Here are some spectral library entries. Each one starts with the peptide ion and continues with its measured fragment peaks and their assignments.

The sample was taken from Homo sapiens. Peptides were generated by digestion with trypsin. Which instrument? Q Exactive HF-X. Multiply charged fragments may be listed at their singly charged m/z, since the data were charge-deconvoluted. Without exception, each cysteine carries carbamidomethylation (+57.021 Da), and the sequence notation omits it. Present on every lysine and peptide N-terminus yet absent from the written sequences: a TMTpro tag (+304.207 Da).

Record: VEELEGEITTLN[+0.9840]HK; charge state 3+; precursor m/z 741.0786
(110.072 98%) = imm. H,(120.081 31%),(136.076 17%),(156.077 6%),(159.092 5%),(175.119 19%),(183.149 19%),(185.092 12%),(187.072 19%) = EG internal,(187.144 5%) = IT-CO internal
(197.129 6%) = IT-H2O internal,(199.108 7%),(211.144 8%),(215.139 8%) = IT internal,(227.103 10%),(230.170 25%),(232.177 5%),(233.180 7%),(243.134 10%) = EL internal,(253.093 6%) = N[+0.9840]H internal
(278.183 9%),(300.155 5%) = LEG internal,(300.449 9%),(305.214 52%) = intact tag,(316.114 5%) = EGE internal,(323.225 64%),(323.696 5%),(326.217 5%),(359.215 10%),(376.288 7%) = a(1)
(388.230 5%),(388.288 38%),(390.304 18%),(404.283 33%) = b(1),(408.748 5%) = y(4)++,(418.299 40%),(451.320 94%) = y(1),(475.243 5%),(487.263 5%),(527.364 8%)
(533.327 17%) = b(2),(548.373 6%),(555.358 27%),(588.379 100%) = y(2),(634.374 5%) = a(3),(646.385 7%),(662.369 56%) = b(3),(699.105 6%),(703.406 49%) = y(3),(757.441 5%) = b(4)-H2O
(775.453 47%) = b(4),(816.491 13%) = y(4),(904.494 43%) = b(5),(917.537 26%) = y(5),(961.518 29%) = b(6),(975.505 12%),(1018.586 33%) = y(6),(1031.049 6%),(1062.566 11%) = a(7),(1090.560 93%) = b(7)
(1203.644 10%) = b(8),(1320.653 8%),(1325.666 13%),(2065.093 8%)
Certainty: 0.99

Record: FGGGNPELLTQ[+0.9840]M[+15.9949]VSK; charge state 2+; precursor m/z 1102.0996
(110.072 6%),(138.055 30%),(168.066 9%),(175.119 13%),(204.087 9%),(227.103 10%) = PE internal,(230.170 35%),(232.177 13%),(233.180 16%),(300.445 9%)
(305.214 40%) = intact tag,(323.224 9%),(340.187 6%) = PEL internal,(348.257 6%),(388.288 13%),(393.225 7%),(424.289 20%) = a(1),(442.273 29%),(451.320 64%) = y(1),(452.284 37%) = b(1)
(485.316 40%),(508.343 21%),(509.304 13%) = b(2),(511.295 13%),(538.353 58%) = y(2),(566.327 12%) = b(3),(593.268 13%),(623.348 17%) = b(4),(624.380 26%),(637.421 22%) = y(3)
(677.416 8%),(706.353 5%),(709.397 19%) = a(5),(720.458 32%) = y(4)-CH4SO,(736.389 6%),(737.391 100%) = b(5),(794.470 9%),(849.502 15%) = y(5)-CH4SO,(913.499 9%) = y(5),(935.491 10%) = a(7)
(941.539 9%),(946.461 6%) = b(7)-NH3,(950.549 33%) = y(6)-CH4SO,(963.486 56%) = b(7),(1014.549 9%) = y(6),(1063.636 14%) = y(7)-CH4SO,(1076.571 53%) = b(8),(1127.626 8%) = y(7),(1176.719 10%) = y(8)-CH4SO,(1189.655 36%) = b(9)
(1290.702 9%) = b(10),(1402.816 30%) = y(10)-CH4SO,(1419.746 15%) = b(11),(1502.780 9%) = b(12)-CH4SO,(1788.930 20%),(1960.050 6%),(1962.038 6%),(1978.062 39%),(1982.074 22%),(1985.075 8%)
(2048.074 5%),(2095.146 13%),(2138.196 62%),(2931.623 9%)
Certainty: 0.99